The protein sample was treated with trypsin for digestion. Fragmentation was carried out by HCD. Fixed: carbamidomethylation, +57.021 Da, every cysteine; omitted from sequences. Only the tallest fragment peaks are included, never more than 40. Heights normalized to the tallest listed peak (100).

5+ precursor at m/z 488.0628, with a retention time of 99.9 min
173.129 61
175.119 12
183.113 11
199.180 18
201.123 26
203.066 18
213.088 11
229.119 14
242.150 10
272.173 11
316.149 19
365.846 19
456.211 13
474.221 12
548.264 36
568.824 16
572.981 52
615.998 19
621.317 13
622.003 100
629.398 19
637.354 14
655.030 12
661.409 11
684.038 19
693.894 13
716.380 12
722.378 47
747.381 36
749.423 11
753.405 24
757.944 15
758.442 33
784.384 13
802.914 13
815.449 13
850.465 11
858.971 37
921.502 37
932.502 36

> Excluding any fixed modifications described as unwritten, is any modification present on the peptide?
Nope.

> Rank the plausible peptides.
ASLDSVFSDKLHSKYELQQIK [0.99]

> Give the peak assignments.
y5 = 629.398; y6 = 758.442; y7 = 921.502; y9^2 = 568.824; y10^2 = 637.354; y11^2 = 693.894; y12^2 = 757.944; y13^2 = 815.449; y14^2 = 858.971; y14^3 = 572.981; y15^2 = 932.502; y15^3 = 622.003; y16^3 = 655.030; y17^3 = 684.038; y18^3 = 722.378; b5 = 474.221; y12-17^2 = 749.423; y14-17^2 = 850.465; b5-18 = 456.211; int. SL-28 = 173.129; int. SL-18 = 183.113; int. SL = 201.123; int. DS = 203.066; int. LD = 229.119; int. LQ = 242.150; int. SLD = 316.149

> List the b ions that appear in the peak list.
b5.

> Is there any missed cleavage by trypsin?
Yes, 2: after K10 and K14.

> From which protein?
Lysine-specific demethylase RSBN1L (RSBN1L, Q6PCB5), residues 733 to 753.

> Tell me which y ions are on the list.
y5, y6, y7, y9, y10, y11, y12, y13, y14, y15, y16, y17 and y18.